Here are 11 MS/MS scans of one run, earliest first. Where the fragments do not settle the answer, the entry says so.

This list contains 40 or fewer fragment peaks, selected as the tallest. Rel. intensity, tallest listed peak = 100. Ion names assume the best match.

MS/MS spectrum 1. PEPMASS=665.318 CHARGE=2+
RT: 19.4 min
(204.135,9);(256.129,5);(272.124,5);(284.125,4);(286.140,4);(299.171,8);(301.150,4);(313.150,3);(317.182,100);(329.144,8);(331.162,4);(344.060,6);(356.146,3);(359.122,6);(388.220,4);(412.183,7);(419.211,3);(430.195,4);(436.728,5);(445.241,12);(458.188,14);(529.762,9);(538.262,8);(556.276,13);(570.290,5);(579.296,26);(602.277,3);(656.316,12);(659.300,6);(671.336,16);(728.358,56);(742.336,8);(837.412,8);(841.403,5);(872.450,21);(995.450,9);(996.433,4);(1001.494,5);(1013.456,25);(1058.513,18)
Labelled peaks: nothing assigned
Peptide matches: none found

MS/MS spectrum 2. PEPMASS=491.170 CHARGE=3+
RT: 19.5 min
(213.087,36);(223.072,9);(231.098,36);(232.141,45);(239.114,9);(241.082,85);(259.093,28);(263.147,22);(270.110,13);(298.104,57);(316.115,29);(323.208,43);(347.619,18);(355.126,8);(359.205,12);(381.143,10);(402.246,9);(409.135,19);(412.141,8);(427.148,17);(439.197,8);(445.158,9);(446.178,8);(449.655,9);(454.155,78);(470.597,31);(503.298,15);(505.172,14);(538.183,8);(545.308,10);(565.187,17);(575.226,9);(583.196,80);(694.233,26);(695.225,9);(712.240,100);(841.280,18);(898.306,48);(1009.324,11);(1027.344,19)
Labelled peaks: 712.240 y5, 241.082 b2-H2O, 583.196 y4, 454.155 y3, 298.104 b3-H2O, 898.306 y7, 232.141 y2, 231.098 a2, 316.115 b3, 259.093 b2, 694.233 y5-H2O, 1027.344 y8, 347.619 y5-H2O++, 841.280 y6, 427.148 b4-H2O, 565.187 y4-H2O, 505.172 y8-H2O++, 445.158 b4, 449.655 y7++, 412.141 y6-H2O++
Peptide matches: {"EEGEEGEEEC(cys)GR": "strong, 90%"}
Share of listed intensity explained: 71% | Protein's organism: Homo sapiens

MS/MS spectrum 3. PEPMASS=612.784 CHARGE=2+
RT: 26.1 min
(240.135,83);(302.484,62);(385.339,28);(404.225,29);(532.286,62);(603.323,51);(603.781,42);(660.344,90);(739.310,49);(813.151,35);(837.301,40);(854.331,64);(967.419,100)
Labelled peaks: 967.419 y7, 240.135 b2-H2O, 854.331 y6, 739.310 y5, 603.781 precursor-H2O++, 837.301 b6
Peptide matches: {"EKLDC(cys)ELQK": "strong, 85%"}
Share of listed intensity explained: 51% | Protein's organism: Homo sapiens

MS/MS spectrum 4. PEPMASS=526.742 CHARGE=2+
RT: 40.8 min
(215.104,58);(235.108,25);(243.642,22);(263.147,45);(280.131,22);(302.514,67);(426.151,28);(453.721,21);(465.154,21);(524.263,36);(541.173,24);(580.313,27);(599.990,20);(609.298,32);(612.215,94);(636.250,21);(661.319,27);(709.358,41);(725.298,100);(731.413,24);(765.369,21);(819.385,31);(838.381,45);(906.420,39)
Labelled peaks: 725.298 y6, 612.215 y5, 215.104 b2, 838.381 y7, 426.151 y3, 541.173 y4
Peptide matches: {"DVIIADC(cys)GK": "strong, 90%"}
Share of listed intensity explained: 39% | Protein's organism: Homo sapiens

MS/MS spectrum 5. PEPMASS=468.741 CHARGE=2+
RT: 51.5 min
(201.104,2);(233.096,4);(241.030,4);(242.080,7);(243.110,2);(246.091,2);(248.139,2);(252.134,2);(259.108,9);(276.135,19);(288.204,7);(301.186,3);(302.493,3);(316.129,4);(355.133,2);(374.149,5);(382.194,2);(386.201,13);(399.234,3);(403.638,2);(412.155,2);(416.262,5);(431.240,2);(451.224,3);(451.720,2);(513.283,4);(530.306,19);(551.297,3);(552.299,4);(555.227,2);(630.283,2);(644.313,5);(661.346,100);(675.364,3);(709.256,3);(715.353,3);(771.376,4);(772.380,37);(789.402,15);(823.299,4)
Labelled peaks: 661.346 y5, 772.380 y6-NH3, 530.306 y4, 276.135 b2, 789.402 y6, 259.108 b2-NH3, 288.204 y2, 374.149 int. QMN, 644.313 y5-NH3, 416.262 y3, 513.283 y4-NH3, 399.234 y3-NH3, 246.091 int. MN, 248.139 a2, 243.110 int. NQ
Peptide matches: {"FQMNQLR": "very strong, 99%"}
Share of listed intensity explained: 73% | Protein's organism: Homo sapiens

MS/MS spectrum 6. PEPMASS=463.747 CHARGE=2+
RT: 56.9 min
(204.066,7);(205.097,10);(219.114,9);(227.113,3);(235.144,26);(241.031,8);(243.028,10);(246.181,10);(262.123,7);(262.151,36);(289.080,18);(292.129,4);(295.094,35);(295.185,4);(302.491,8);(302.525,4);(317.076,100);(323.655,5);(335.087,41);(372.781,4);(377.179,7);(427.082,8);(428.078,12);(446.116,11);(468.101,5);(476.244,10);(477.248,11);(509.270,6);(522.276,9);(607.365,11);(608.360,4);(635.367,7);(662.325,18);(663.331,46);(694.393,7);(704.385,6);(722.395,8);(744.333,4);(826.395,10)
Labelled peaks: 607.365 a6, 205.097 y1, 522.276 b5, 722.395 b7, 635.367 b6, 704.385 b7-H2O, 292.129 y2
Peptide matches: {"RPPGNISW": "weak, 45%"}

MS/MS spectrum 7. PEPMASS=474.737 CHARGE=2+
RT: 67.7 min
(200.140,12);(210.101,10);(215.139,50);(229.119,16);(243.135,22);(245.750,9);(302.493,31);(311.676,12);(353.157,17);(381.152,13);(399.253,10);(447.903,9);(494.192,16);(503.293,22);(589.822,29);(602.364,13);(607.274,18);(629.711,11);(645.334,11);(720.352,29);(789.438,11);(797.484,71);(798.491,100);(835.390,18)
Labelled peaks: 720.352 y5, 607.274 y4, 835.390 y6, 494.192 y3, 229.119 b2
Peptide matches: {"LDIIC(cys)PR": "weak, 45%", "LDLLC(cys)PR": "weak, 45%"}
The sequence fits with Ile and with Leu.

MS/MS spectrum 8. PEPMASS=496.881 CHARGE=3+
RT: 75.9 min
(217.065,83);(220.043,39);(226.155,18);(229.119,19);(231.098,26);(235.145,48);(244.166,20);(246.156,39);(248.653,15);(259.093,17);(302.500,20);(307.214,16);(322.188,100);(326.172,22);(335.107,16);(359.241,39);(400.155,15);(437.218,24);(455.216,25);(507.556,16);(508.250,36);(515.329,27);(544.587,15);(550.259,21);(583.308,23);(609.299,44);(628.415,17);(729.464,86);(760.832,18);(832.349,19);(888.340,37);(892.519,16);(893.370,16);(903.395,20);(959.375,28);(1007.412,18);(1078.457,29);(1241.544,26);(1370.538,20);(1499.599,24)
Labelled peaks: 322.188 y2, 609.299 y5, 888.340 y7, 508.250 y4, 959.375 y8, 437.218 y3
Peptide matches: {"WTELAGC(cys)TADFR": "strong, 90%"}
Share of listed intensity explained: 23% | Protein's organism: Homo sapiens

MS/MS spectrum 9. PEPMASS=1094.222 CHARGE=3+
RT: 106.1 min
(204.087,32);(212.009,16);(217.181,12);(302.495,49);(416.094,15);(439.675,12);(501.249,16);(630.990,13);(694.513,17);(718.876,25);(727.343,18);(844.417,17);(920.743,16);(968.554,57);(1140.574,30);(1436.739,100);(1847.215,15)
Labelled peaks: 1436.739 y14, 968.554 y10, 1140.574 y22++, 718.876 y14++, 501.249 int. PQFQ
Peptide matches: {"NVNTAPQFQPPSYQATVPENQPAGTPVASLR as its M+1 isotope": "weak, 60%"}

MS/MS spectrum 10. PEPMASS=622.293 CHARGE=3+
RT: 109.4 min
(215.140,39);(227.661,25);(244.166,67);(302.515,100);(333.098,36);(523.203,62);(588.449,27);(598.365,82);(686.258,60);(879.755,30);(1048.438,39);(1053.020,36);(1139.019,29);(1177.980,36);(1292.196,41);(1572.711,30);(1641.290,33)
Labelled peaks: 244.166 y2, 523.203 y4, 686.258 y5, 1048.438 y8, 215.140 a2
Peptide matches: {"ELAVQYLNTFYGC(cys)PK": "weak, 40%"}

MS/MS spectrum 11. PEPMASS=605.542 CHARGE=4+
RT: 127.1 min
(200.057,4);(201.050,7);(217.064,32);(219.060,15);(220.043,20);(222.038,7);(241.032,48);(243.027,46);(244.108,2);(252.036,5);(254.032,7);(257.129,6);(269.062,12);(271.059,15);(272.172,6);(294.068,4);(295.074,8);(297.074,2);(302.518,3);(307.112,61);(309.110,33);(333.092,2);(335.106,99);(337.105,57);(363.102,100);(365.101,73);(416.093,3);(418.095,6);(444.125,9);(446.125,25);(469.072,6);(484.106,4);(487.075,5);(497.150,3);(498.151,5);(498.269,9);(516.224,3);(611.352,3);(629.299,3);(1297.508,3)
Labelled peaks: 498.269 y4, 272.172 y2, 516.224 b5, 611.352 y5, 629.299 b6, 1297.508 y8
Peptide matches: {"SAGWNIPIGLLYC(gsh)DLPEPR": "very weak, 35%"}

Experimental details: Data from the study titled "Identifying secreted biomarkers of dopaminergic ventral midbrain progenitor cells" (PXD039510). Sample source (organism): Homo sapiens. Experimental condition: method: label-free LC-MS/MS, Q Exactive HF-X. Digestion of the proteins employed trypsin. Tandem mass spectra were obtained by HCD.